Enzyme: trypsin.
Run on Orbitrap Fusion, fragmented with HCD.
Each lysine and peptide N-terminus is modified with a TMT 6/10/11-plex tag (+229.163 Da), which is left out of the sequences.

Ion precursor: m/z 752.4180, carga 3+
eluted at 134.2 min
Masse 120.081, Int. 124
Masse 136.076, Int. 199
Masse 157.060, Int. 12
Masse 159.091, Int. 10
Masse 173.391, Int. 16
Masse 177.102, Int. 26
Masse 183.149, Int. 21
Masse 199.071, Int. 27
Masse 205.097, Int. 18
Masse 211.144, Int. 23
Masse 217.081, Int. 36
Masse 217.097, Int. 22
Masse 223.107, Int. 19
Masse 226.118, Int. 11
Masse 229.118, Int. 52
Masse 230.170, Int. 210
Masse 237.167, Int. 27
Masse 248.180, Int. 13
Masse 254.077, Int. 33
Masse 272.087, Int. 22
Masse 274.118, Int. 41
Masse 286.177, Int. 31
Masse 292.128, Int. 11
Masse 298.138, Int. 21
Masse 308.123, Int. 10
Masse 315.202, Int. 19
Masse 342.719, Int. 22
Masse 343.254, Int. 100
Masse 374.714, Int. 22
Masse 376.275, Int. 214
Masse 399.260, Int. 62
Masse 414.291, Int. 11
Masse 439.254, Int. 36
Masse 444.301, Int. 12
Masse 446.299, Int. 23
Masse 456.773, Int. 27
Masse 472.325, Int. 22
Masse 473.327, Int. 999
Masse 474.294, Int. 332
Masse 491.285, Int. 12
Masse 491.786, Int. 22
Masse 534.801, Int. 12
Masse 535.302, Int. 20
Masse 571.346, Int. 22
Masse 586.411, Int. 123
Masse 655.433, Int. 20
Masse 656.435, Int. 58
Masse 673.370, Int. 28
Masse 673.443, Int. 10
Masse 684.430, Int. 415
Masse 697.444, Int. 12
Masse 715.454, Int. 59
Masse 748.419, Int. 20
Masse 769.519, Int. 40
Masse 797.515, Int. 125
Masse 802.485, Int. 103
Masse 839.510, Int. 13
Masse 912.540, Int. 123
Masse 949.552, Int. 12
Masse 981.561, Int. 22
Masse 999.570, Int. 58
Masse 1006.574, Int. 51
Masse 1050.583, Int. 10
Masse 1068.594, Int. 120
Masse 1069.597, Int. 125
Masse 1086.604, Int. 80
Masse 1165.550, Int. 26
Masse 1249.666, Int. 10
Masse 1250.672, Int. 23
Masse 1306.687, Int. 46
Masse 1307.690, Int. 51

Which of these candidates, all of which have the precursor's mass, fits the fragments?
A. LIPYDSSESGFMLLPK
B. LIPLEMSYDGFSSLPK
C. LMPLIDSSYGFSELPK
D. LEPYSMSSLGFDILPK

LMPLIDSSYGFSELPK, listed as C. b and y ions matched in the spectrum: 5 for A, 6 for B, 18 for C and 5 for D.

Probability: 99%
Identified fragments:
120.081 → imm. F
136.076 → imm. Y
177.102 → internal-GF-28
183.149 → internal-PL-28
199.071 → internal-SE-18
205.097 → internal-GF
211.144 → internal-PL
217.081 → internal-SE
229.118 → internal-ID
230.170 → tag ion
237.167 → y2^2
274.118 → internal-GFS-18
292.128 → internal-GFS
308.123 → internal-SYG
343.254 → b1
376.275 → y1
439.254 → internal-PLID
446.299 → a2
473.327 → y2
474.294 → b2
571.346 → b3
586.411 → y3
656.435 → a4
684.430 → b4
697.444 → y4-18
715.454 → y4
769.519 → a5
797.515 → b5
802.485 → y5
912.540 → b6
949.552 → y6
981.561 → b7-18
999.570 → b7
1006.574 → y7
1068.594 → b8-18
1069.597 → b8-18 13C
1086.604 → b8
1249.666 → b9
1306.687 → b10
1307.690 → b10 13C